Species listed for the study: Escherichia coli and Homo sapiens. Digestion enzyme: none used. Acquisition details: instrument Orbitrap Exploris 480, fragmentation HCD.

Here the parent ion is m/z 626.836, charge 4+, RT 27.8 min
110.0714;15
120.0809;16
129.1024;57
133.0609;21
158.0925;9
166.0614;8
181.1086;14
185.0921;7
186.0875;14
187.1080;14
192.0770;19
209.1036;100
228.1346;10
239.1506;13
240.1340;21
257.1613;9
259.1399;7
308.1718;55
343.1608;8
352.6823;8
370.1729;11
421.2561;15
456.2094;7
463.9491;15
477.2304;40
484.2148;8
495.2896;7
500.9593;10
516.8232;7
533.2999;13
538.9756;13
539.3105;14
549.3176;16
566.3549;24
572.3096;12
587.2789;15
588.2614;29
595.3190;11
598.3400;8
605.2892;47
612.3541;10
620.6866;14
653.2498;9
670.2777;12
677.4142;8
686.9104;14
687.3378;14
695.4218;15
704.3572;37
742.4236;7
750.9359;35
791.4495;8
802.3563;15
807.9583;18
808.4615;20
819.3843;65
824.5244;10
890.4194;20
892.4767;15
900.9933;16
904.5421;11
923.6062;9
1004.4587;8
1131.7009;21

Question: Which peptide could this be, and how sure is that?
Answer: AHVLQKNLKVPSGQNADVQKTDN (prob. 99%)

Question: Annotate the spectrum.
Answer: imm H at 110.0714, y1 at 133.0609, internal-GQ-28 at 158.0925, a2 at 181.1086, internal-PS at 185.0921, internal-GQ at 186.0875, b2 at 209.1036, internal-NL at 228.1346, internal-QK at 257.1613, b3 at 308.1718, internal-DVQ at 343.1608, y6^2 at 352.6823, internal-PSGQ at 370.1729, b4 at 421.2561, y4 at 477.2304, internal-PSGQN at 484.2148, b14^3 at 500.9593, b9^2 at 516.8232, b15^3 at 538.9756, b15^3 M+1 at 539.3105, b5 at 549.3176, b10^2 at 566.3549, y5-18 at 587.2789, y5-17 at 588.2614, y5 at 605.2892, b6 at 677.4142, b13^2 at 686.9104, y6-17 at 687.3378, y6 at 704.3572, b14-17^2 at 742.4236, b14^2 at 750.9359, b7 at 791.4495, y7-17 at 802.3563, b15^2 at 807.9583, b15^2 M+1 at 808.4615, y7 at 819.3843, y8 at 890.4194, b17-17^2 at 892.4767, b17^2 at 900.9933, b8 at 904.5421, y9 at 1004.4587, b10 at 1131.7009

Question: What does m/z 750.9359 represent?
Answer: The signal at m/z 750.9359 corresponds to b14^2, namely the first 14 residues (AHVLQKNLKVPSGQ), charge 2+.

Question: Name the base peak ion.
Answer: The peak at m/z 209.1036 belongs to b2, i.e. the first 2 residues (AH), charge 1+.

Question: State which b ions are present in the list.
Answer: b2, b3, b4, b5, b6, b7, b8, b9, b10, b13, b14, b15 and b17.

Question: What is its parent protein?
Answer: N-alpha-acetyltransferase 50 (NAA50, Q9GZZ1, Homo sapiens), residues 147 to 169.